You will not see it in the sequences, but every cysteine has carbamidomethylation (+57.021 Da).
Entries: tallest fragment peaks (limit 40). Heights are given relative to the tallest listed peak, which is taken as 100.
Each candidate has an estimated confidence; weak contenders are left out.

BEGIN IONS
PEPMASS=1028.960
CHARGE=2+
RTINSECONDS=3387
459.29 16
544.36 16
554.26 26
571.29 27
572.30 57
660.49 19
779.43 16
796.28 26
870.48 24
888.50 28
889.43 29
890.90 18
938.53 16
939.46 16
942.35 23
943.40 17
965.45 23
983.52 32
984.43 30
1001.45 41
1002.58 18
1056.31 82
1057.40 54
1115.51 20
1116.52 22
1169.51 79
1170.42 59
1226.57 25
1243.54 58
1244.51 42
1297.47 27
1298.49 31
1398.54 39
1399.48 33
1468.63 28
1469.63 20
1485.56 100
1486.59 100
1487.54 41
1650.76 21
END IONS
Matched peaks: b4 = 459.29, a5 = 544.36, b5-H2O = 554.26, y4 = 571.29, b5 = 572.30, y6-H2O = 796.28, b8-H2O = 870.48, b8 = 888.50, y7 = 942.35, y7 iso1 = 943.40, b9-H2O = 983.52, b9 = 1001.45, b9 iso1 = 1002.58, y8 = 1056.31, y8 iso1 = 1057.40, b10 = 1115.51, y9 = 1169.51, y9 iso1 = 1170.42, b11-NH3 = 1226.57, b11 = 1243.54, b11 iso1 = 1244.51, y10 = 1297.47, y11 = 1398.54, y11 iso1 = 1399.48, b13-H2O = 1468.63, y12 = 1485.56, b13 = 1486.59, b13 iso1 = 1487.54
Assignment: ELTDISTQLNQS(+27.99)QYM(+15.99)NQ, probability 90%
Modifications: formylation on S12 and oxidation on M15
Monoisotopic mass: 2055.9055 Da
Explained intensity: 81%
Organism: Trypanosoma cruzi

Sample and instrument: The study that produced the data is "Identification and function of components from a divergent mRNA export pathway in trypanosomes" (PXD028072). Species sampled: Trypanosoma cruzi Dm28c. Sample conditions: strain: Dm28c; treatment: pull-down bait TcSub2. The protease here was trypsin. Spectra from LTQ Orbitrap XL ETD. Fragments were measured at unit resolution, so match them within 0.5 m/z.